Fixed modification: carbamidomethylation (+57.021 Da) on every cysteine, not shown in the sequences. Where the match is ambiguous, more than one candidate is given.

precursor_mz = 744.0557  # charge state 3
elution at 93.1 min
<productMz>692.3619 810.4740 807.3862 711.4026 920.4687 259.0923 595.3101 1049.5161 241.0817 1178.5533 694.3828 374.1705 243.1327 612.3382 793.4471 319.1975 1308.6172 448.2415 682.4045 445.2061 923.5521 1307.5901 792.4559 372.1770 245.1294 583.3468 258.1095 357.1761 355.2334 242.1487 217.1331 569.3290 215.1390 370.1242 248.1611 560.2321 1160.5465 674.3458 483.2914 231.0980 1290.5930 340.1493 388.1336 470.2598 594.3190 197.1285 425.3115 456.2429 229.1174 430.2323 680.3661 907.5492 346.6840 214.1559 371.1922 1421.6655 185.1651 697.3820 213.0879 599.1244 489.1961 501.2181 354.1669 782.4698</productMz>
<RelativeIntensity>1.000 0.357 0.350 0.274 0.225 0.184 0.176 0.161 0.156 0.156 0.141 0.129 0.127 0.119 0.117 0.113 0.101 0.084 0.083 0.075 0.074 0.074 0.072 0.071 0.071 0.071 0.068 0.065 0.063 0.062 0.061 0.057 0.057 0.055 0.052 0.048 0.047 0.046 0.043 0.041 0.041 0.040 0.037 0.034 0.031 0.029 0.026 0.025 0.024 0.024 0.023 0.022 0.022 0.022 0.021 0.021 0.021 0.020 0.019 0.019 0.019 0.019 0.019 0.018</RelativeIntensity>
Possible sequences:
  QLLQEVVIEEELDPFEATK (99%)
Molecular formula: C100H160N22O35
Precursor mass error: +1.6 ppm
Intensity explained: 90%
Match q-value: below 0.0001
From protein: Fatty acid synthase subunit alpha (SMACR_00841, A0A8S8ZM27)
Residues: 645-663
Protein's organism: Sordaria macrospora
Marked peaks: 213.0879 is internal DP, 214.1559 is a2, 215.1390 is internal IE-CO, 217.1331 is internal PF-CO, 229.1174 is internal EV, 231.0980 is internal EE-CO, 241.0817 is internal EE-H2O, 242.1487 is b2, 243.1327 is internal IE, 245.1294 is internal PF, 248.1611 is y2, 258.1095 is internal QE, 259.0923 is internal EE, 319.1975 is y3, 346.6840 is y6(2+), 354.1669 is internal IEE-H2O, 355.2334 is b3, 357.1761 is internal QEV, 370.1242 is internal EEE-H2O, 371.1922 is internal LQE, 372.1770 is internal IEE, 374.1705 is internal PFE, 388.1336 is internal EEE, 430.2323 is y4-H2O, 445.2061 is internal PFEA, 448.2415 is y4, 456.2429 is internal QEVV, 470.2598 is internal LQEV, 483.2914 is b4, 489.1961 is internal DPFE, 501.2181 is internal IEEE, 594.3190 is b5-H2O, 595.3101 is y5, 612.3382 is b5, 674.3458 is y6-H2O, 692.3619 is y6, 694.3828 is b6-NH3, 711.4026 is b6, 792.4559 is b7-H2O, 793.4471 is b7-NH3, 807.3862 is y7, 810.4740 is b7, 920.4687 is y8, 923.5521 is b8, 1049.5161 is y9, 1160.5465 is y10-H2O, 1178.5533 is y10, 1290.5930 is y11-NH3, 1307.5901 is y11

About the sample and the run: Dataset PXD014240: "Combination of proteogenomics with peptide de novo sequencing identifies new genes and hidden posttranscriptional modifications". Sample: Sordaria macrospora. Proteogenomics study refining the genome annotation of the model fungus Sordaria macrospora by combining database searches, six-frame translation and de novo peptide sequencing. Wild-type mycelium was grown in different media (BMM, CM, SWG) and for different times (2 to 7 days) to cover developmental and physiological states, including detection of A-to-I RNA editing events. Experimental condition: strain: R19027 (wild type); genotype: wild type; genome: PRJNA391581; material: mycelium; time: 7 days; medium: BMM liquid medium; method: trypsin digestion, pH 8. Protein digestion was performed with trypsin.